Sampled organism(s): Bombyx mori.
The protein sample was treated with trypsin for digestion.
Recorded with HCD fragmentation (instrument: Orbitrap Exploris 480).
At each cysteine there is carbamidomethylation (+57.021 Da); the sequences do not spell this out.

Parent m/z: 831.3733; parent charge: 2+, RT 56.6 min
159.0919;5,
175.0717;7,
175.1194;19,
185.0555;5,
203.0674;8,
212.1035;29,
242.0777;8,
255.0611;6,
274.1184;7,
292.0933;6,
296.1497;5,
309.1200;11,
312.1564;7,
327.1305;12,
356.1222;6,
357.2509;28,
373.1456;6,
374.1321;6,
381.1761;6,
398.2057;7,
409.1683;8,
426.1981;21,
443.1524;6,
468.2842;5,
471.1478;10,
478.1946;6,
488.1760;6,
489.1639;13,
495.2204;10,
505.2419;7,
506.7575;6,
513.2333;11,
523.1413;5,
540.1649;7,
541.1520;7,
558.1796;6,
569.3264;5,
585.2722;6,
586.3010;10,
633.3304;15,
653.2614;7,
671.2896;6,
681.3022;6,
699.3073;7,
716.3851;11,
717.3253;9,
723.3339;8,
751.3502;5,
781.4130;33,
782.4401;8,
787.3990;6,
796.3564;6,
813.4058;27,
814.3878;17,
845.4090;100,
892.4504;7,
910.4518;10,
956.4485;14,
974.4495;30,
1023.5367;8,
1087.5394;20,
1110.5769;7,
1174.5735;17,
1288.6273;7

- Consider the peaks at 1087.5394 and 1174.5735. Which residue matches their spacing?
  The observed gap, 87.0341, agrees with the residue mass of serine (S), 87.0320.

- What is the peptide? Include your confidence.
  DSGNNSLEPDM[+15.9949]EPLK
P(correct): 99%

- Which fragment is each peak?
  * 357.2509 = y3
* 633.3304 = y5
* 845.4090 = y7
* 974.4495 = y8
* 1087.5394 = y9
* 1174.5735 = y10
* 203.0674 = b2
* 374.1321 = b4
* 488.1760 = b5
* 468.2842 = y4-H2O
* 781.4130 = y7-CH4SO
* 910.4518 = y8-CH4SO
* 956.4485 = y8-H2O
* 1023.5367 = y9-CH4SO
* 1110.5769 = y10-CH4SO
* 185.0555 = b2-H2O
* 242.0777 = b3-H2O
* 356.1222 = b4-H2O
* 471.1478 = b5-NH3
* 558.1796 = b6-NH3
* 175.0717 = a2
* 373.1456 = SGNN internal
* 489.1639 = EPDM[+15.9949] internal
* 699.3073 = PDM[+15.9949]EPL internal